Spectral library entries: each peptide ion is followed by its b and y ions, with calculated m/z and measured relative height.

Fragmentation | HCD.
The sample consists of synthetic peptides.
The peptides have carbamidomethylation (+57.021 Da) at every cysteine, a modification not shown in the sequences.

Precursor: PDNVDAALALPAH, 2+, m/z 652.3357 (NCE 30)
156.077[36.0] = y(1);
213.087[18.0] = b(2);
227.114[7.0] = y(2);
324.167[100.0] = y(3);
327.130[40.0] = b(3);
426.198[18.0] = b(4);
437.251[17.0] = y(4);
508.288[14.0] = y(5);
541.225[15.0] = b(5);
612.262[7.0] = b(6);
621.372[12.0] = y(6);
683.299[8.0] = b(7);
692.409[11.0] = y(7);
763.446[11.0] = y(8);
796.384[5.0] = b(8);
867.421[9.0] = b(9);
878.473[23.0] = y(9);
977.541[4.0] = y(10);
980.505[4.0] = b(10);
1091.584[6.0] = y(11);
1206.611[4.0] = y(12)

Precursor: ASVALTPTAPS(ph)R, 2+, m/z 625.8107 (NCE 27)
159.076[3.0] = b(2);
175.119[7.0] = y(1);
258.145[28.0] = b(3);
329.182[50.0] = b(4);
439.170[6.0] = y(3);
442.266[14.0] = b(5);
543.314[17.0] = b(6);
708.308[100.0] = y(6);
809.355[50.0] = y(7);
922.439[27.0] = y(8);
993.477[15.0] = y(9)

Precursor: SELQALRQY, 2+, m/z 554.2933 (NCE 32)
182.081[20.0] = y(1);
217.082[93.0] = b(2);
310.140[3.0] = y(2);
330.166[13.0] = b(3);
389.714[2.0] = y(6)++;
446.256[2.0] = y(7)++;
458.225[3.0] = b(4);
466.241[27.0] = y(3);
529.262[5.0] = b(5);
579.325[36.0] = y(4);
650.362[100.0] = y(5);
778.421[72.0] = y(6);
798.447[10.0] = b(7);
891.505[43.0] = y(7);
926.505[3.0] = b(8)

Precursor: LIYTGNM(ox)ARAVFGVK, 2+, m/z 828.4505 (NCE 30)
147.113[53.0] = y(1);
227.175[62.0] = b(2);
246.181[7.0] = y(2);
303.203[40.0] = y(3);
390.239[15.0] = b(3);
450.271[40.0] = y(4);
491.286[5.0] = b(4);
554.284[6.0] = b(10)++;
583.311[7.0] = y(11)++;
620.377[5.0] = y(6);
633.835[34.0] = y(12)++;
705.864[7.0] = b(13)++;
715.366[100.0] = y(13)++;
771.909[22.0] = y(14)++;
847.515[7.0] = y(8);
994.550[4.0] = y(9);
1165.615[31.0] = y(11);
1206.630[19.0] = b(11);
1266.662[27.0] = y(12);
1353.698[7.0] = b(12);
1410.720[19.0] = b(13);
1429.726[36.0] = y(13);
1509.788[5.0] = b(14)

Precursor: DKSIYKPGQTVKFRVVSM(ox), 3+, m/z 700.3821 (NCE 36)
166.053[36.6] = y(1);
244.129[94.4] = b(2);
253.085[35.2] = y(2);
331.161[47.9] = b(3);
352.154[4.2] = y(3);
368.205[4.2] = b(6)++;
441.747[9.9] = y(7)++;
444.245[12.7] = b(4);
445.243[4.2] = b(8)++;
541.805[4.2] = y(9)++;
607.323[16.9] = y(5);
634.345[8.5] = y(11)++;
673.377[8.5] = b(12)++;
682.871[100.0] = y(12)++;
735.404[7.0] = b(6);
746.912[39.4] = b(13)++;
754.392[35.2] = y(6);
828.451[29.6] = y(14)++;
882.487[40.9] = y(7);
884.993[11.3] = y(15)++;
928.509[52.1] = y(16)++;
981.555[9.9] = y(8);
1082.603[11.3] = y(9);
1267.683[4.2] = y(11);
1364.735[22.5] = y(12)

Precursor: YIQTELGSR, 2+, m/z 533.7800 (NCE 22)
175.119[1.0] = y(1);
262.151[3.0] = y(2);
277.155[47.0] = b(2);
319.172[15.0] = y(3);
395.706[37.0] = y(7)++;
405.213[21.0] = b(3);
432.257[17.0] = y(4);
452.248[7.0] = y(8)++;
506.261[4.0] = b(4);
561.299[12.0] = y(5);
635.304[5.0] = b(5);
662.347[47.0] = y(6);
748.388[3.0] = b(6);
790.405[100.0] = y(7);
903.489[4.0] = y(8)

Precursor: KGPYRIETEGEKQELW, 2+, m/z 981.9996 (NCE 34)
186.124[3.0] = b(2);
205.097[26.0] = y(1);
318.181[10.0] = y(2);
537.783[4.0] = b(9)++;
566.293[6.0] = b(10)++;
575.282[3.0] = y(4);
602.341[11.0] = b(5);
630.815[20.0] = b(11)++;
694.862[36.0] = b(12)++;
703.377[25.0] = y(5);
715.425[5.0] = b(6);
758.891[61.0] = b(13)++;
759.383[29.0] = y(12)++;
823.413[100.0] = b(14)++;
844.468[20.0] = b(7);
879.955[40.0] = b(15)++;
889.441[10.0] = y(7);
917.952[4.0] = y(15)++;
945.515[4.0] = b(8);
1074.558[28.0] = b(9);
1131.579[12.0] = b(10);
1260.622[36.0] = b(11);
1388.717[17.0] = b(12)

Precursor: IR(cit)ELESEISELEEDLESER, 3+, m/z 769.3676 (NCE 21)
175.119[16.0] = y(1);
304.162[17.0] = y(2);
391.194[72.0] = y(3);
486.256[31.0] = b(8)++;
503.720[5.0] = y(8)++;
513.303[8.0] = b(4);
520.236[47.0] = y(4);
529.772[20.0] = b(9)++;
560.262[20.0] = y(9)++;
594.293[16.0] = b(10)++;
624.783[6.0] = y(10)++;
633.320[20.0] = y(5);
642.346[20.0] = b(5);
650.835[51.0] = b(11)++;
668.299[8.0] = y(11)++;
715.357[30.0] = b(12)++;
748.347[49.0] = y(6);
837.391[20.0] = b(14)++;
858.420[40.0] = b(7);
877.390[77.0] = y(7);
893.933[8.0] = b(15)++;
971.504[39.0] = b(8);
1006.432[100.0] = y(8);
1058.536[8.0] = b(9);
1119.516[36.0] = y(9);
1187.579[38.0] = b(10);
1300.663[6.0] = b(11);
1335.591[16.0] = y(11)

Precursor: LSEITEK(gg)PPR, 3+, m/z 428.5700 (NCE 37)
175.119[34.0] = y(1);
185.116[12.0] = y(3)++;
201.123[10.0] = b(2);
272.172[24.0] = y(2);
330.166[13.0] = b(3);
369.224[100.0] = y(3);
611.362[40.0] = y(4);
740.405[27.0] = y(5);
841.453[65.0] = y(6);
954.537[16.0] = y(7)

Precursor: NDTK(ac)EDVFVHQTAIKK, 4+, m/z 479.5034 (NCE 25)
147.113[7.0] = y(1);
230.077[10.0] = b(2);
275.208[2.0] = y(2);
315.640[4.0] = b(5)++;
331.125[2.0] = b(3);
357.882[8.0] = y(9)+++;
373.154[6.0] = b(6)++;
388.292[1.0] = y(3);
390.905[7.0] = y(10)+++;
413.251[17.0] = y(7)++;
462.785[33.0] = y(8)++;
501.230[6.0] = b(4);
528.963[9.0] = y(13)+++;
536.319[100.0] = y(9)++;
560.377[3.0] = y(5);
562.646[17.0] = y(14)+++;
585.853[25.0] = y(10)++;
600.988[3.0] = y(15)+++;
630.273[5.0] = b(5);
643.367[31.0] = y(11)++;
688.435[8.0] = y(6);
707.888[17.0] = y(12)++;
745.300[23.0] = b(6);
792.941[4.0] = y(13)++;
825.494[5.0] = y(7);
844.368[4.0] = b(7)

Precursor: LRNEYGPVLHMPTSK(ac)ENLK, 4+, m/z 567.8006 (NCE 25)
147.113[7.0] = y(1);
257.143[3.0] = b(4)++;
260.197[2.0] = y(2);
337.198[3.0] = y(5)++;
338.674[2.0] = b(5)++;
367.185[12.0] = b(6)++;
380.714[3.0] = y(6)++;
479.764[5.0] = y(8)++;
503.282[3.0] = y(4);
512.613[73.0] = y(13)+++;
513.278[44.0] = b(4);
531.620[15.0] = y(14)+++;
545.284[4.0] = y(9)++;
590.317[3.0] = b(10)++;
613.814[4.0] = y(10)++;
655.837[11.0] = b(11)++;
670.356[18.0] = y(11)++;
673.388[9.0] = y(5);
676.341[24.0] = b(5);
719.890[27.0] = y(12)++;
733.363[50.0] = b(6);
754.888[5.0] = b(13)++;
760.420[17.0] = y(6);
768.416[100.0] = y(13)++;
796.927[77.0] = y(14)++;
798.404[4.0] = b(14)++;
878.459[4.0] = y(15)++;
958.520[14.0] = y(8);
1089.561[5.0] = y(9)